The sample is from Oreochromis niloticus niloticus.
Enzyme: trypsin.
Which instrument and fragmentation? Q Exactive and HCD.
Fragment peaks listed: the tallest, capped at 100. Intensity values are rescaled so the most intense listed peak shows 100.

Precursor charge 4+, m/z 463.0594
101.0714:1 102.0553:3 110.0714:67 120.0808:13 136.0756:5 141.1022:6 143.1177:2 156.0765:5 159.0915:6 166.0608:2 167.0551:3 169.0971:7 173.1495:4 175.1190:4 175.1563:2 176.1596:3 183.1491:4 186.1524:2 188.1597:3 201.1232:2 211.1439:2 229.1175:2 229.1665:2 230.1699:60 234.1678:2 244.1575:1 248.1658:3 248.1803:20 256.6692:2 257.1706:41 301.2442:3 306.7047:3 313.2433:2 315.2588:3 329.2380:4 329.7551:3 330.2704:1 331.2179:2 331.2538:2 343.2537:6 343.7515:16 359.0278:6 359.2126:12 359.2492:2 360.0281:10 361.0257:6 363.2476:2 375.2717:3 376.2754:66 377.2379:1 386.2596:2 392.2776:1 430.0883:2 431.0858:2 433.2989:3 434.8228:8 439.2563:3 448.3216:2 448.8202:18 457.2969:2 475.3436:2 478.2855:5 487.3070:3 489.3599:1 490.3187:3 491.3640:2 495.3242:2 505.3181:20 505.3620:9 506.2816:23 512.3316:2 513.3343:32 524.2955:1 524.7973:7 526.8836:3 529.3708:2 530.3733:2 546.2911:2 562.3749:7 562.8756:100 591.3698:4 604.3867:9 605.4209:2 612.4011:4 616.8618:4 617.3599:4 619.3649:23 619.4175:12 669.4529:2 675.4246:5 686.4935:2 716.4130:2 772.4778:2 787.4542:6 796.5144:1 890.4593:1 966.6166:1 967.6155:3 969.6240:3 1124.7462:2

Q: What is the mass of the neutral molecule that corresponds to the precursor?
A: 1848.208 Da, obtained as 4 × (m/z − 1.00728).

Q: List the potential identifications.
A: (tmt)-VK(tmt)PILDLVHK(tmt) (99%)

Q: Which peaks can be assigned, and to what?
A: y1 (376.2754) | y2 (513.3343) | y2²⁺ (257.1706) | y3 (612.4011) | y3²⁺ (306.7047) | y4²⁺ (363.2476) | b1 (329.2380) | b2 (686.4935) | b2²⁺ (343.7515) | b3²⁺ (392.2776) | b4²⁺ (448.8202) | b5²⁺ (505.3620) | b6 (1124.7462) | b6²⁺ (562.8756) | b7²⁺ (619.4175) | y1-NH3 (359.2492) | y2-H2O (495.3242) | a1 (301.2442) | int(PI-CO) (183.1491) | int(LD-CO) (201.1232) | int(PI) (211.1439) | int(LD) (229.1175) | int(PILD) (439.2563) | Imm-H (110.0714) | whole tag (230.1699)